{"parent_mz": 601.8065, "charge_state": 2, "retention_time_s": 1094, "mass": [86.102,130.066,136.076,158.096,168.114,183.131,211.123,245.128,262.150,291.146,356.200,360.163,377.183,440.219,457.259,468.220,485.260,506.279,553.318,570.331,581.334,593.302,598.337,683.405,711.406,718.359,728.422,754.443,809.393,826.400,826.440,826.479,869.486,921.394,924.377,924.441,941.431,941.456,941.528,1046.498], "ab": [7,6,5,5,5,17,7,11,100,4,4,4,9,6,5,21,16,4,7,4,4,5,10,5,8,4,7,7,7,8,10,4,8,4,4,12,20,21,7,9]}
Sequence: RAQELLDDSR
Probability correct: 0.99
Precursor mass error: -5.5 ppm
Explained intensity: 59%
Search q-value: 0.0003
Order not fixed by the main ion series: A2-Q3, S9-R10
Annotation: 262.150 = y2; 377.183 = y3; 718.359 = y6; 1046.498 = y9; 356.200 = b3; 598.337 = b5; 711.406 = b6; 826.440 = b7; 941.456 = b8; 245.128 = y2-NH3; 211.123 = b2-NH3; 468.220 = b4-NH3; 809.393 = b7-NH3; 924.441 = b8-NH3; 570.331 = a5; 593.302 = parent-NH3^2

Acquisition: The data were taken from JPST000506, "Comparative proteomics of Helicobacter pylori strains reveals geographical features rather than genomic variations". Experimental condition: organism: Helicobacter pylori. Proteins were digested with trypsin.